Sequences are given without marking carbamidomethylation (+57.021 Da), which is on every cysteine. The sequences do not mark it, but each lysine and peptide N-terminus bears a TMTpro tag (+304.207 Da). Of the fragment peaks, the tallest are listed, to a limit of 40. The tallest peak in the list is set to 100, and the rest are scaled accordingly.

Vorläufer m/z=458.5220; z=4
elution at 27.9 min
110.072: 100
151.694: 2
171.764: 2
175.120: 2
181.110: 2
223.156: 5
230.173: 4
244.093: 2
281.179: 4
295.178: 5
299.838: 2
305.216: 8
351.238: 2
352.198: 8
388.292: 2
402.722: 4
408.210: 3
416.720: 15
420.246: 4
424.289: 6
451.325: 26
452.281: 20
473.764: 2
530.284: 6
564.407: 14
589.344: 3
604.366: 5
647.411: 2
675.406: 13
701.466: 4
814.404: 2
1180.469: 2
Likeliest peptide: FHNELNAHIK
Conf.: 90%
Mods: only the fixed ones | Molecular formula: C71[13C]14H133N19[15N]4O21 | Explained intensity: 79% | Bond coverage: 8 of 9 | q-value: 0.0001 | Taxon: Mus musculus | Precursor neutral mass: 1830.059 Da | Residues the ladder does not order: L5-N6
What each peak is: 451.325 y1, 564.407 y2, 701.466 y3, 351.238 y3++, 452.281 b1, 589.344 b2, 295.178 b2++, 352.198 b3++, 416.720 b4++, 530.284 b6++, 408.210 b4-NH3++, 424.289 a1, 244.093 int. NE, 110.072 immonium H, 305.216 tag ion

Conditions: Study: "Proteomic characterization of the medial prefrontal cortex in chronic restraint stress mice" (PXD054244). Taxon: Mus musculus. Recorded for this sample: material: medial prefrontal cortex. The digestion used trypsin. MS used: Orbitrap Fusion Lumos.